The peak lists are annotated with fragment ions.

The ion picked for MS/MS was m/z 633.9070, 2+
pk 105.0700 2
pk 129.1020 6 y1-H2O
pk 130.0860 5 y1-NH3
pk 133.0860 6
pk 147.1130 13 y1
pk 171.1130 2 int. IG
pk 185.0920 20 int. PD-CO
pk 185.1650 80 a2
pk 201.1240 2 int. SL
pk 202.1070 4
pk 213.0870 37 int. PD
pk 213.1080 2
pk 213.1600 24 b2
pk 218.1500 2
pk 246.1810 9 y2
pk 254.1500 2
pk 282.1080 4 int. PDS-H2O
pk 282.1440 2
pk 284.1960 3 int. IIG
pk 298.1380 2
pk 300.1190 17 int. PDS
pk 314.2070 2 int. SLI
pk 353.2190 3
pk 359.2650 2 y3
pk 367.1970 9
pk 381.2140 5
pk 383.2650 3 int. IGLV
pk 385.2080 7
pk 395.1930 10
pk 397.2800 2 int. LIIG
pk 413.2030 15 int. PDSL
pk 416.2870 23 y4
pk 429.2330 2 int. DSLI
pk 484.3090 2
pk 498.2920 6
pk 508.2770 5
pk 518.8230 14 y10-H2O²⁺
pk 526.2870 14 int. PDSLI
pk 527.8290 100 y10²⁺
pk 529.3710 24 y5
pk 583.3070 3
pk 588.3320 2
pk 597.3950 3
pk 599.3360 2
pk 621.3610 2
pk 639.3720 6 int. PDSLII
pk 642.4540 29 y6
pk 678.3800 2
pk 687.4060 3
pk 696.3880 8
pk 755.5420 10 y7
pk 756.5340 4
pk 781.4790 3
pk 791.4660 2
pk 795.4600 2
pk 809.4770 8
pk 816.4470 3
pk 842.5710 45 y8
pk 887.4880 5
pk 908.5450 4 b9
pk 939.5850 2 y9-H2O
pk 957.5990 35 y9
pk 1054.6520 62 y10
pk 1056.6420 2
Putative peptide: LVPDSLIIGLVK - 0.99
Molecular formula: C60H107N13O16 | Calculated mass: 1265.7959 Da | Precursor error: +2.8 ppm | Share of listed intensity explained: 83% | Backbone bonds with an ion: 10 of 11 | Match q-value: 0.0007 | Protein: Adenylate kinase (adk, Q2T0K4) | Location: 58-69 | Organism: Burkholderia thailandensis | Precursor neutral mass: 1265.799 Da

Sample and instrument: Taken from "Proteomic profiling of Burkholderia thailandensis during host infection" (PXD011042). Species in the dataset: Homo sapiens and Burkholderia thailandensis. Click reaction with biotin-alkyne and streptavidin enrichment; short SDS-PAGE lane cut into 10 bands, in-gel trypsin digestion; nanoLC C18 coupled to Q Exactive, data-dependent top-15, label-free spectral counting. Sample conditions: extract: total lysate (input); fraction: gel band 9. The digesting enzyme was trypsin. Measurements were performed with Q Exactive as the instrument.